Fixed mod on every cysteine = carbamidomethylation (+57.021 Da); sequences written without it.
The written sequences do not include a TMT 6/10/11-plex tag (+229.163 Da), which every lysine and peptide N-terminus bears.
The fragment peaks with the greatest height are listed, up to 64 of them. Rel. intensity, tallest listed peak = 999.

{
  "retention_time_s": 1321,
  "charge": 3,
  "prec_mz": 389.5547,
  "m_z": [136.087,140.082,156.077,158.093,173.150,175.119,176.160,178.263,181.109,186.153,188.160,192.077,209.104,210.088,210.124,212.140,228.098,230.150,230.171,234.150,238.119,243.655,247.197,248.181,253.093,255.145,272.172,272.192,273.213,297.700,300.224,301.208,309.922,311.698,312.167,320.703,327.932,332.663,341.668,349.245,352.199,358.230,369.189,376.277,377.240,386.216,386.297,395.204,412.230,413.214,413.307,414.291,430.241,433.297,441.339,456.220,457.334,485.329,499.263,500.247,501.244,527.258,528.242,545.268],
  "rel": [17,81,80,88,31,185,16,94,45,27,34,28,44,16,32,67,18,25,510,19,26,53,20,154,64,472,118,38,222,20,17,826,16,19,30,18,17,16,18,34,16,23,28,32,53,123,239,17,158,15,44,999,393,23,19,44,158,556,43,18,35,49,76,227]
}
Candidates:
  ALAHN[Deamidated]GTPR (0.99)
Formula: C47[13C]4H84N15[15N]O15
Mass error: +1.4 ppm
Explained intensity: 78%
Bonds covered: 7 of 8
Precursor neutral mass: 1165.642 Da
Order not shown by the fragments: G6-T7
Annotated peaks: b2 (414.291), b1 (301.208), b3 (485.329), tag ion (230.171), y2-NH3 (255.145), y4 (430.241), a2 (386.297), y5 (545.268), a1 (273.213), y1 (175.119), a3 (457.334), y4-H2O (412.230), y2 (272.172), y1-NH3 (158.093), y5-NH3 (528.242), int(HN[Deamidated]) (253.093), y5-H2O (527.258), int(AH-CO) (181.109), int(AH) (209.104), b4++ (311.698), y6++ (341.668), y6-H2O++ (332.663), y4-NH3 (413.214)

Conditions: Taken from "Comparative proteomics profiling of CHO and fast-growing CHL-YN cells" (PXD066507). Sample origin: Cricetulus griseus. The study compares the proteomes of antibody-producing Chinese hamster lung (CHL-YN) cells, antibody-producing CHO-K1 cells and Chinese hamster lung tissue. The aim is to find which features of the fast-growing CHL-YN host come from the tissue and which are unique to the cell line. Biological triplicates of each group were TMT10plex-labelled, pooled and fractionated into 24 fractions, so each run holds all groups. Sample conditions: tmt channels: CHO-K1-IgG cells, CHL-YN-IgG cells, lung tissue (triplicates); fraction: 24. Protein cleavage by trypsin. The instrument was Orbitrap Fusion Lumos, and the fragmentation method was HCD.